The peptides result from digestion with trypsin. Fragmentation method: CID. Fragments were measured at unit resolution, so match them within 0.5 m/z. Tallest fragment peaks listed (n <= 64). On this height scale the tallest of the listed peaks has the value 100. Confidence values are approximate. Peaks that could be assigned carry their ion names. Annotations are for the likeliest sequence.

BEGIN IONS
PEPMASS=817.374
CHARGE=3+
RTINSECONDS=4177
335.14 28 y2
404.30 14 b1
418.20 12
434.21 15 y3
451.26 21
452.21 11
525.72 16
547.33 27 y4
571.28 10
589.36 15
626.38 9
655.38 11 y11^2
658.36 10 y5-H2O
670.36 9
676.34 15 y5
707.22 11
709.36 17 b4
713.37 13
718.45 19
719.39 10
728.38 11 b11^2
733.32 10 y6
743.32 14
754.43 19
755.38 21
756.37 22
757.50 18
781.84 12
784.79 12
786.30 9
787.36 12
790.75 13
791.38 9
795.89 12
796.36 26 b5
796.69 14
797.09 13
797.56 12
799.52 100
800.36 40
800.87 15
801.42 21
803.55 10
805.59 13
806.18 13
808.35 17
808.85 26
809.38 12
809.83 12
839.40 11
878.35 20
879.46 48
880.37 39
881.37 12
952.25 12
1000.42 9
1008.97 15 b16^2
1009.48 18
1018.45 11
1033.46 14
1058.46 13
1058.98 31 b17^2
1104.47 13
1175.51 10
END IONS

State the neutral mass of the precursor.
2449.100 Da, calculated as (m/z − 1.00728) × 3.

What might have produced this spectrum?
[+304.2071]-VSFASTDEQDAM[+15.9949]DGELVC[+57.0215]R (confidence 99%)

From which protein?
Exportin-7 (XPO7, Q9UIA9), residues 508 to 526.

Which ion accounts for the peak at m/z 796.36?
Identity of m/z 796.36: b5 - the first 5 residues (VSFAS), charge 1+.

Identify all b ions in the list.
b1, b4, b5, b11, b16 and b17.

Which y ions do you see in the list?
y2, y3, y4, y5, y6 and y11.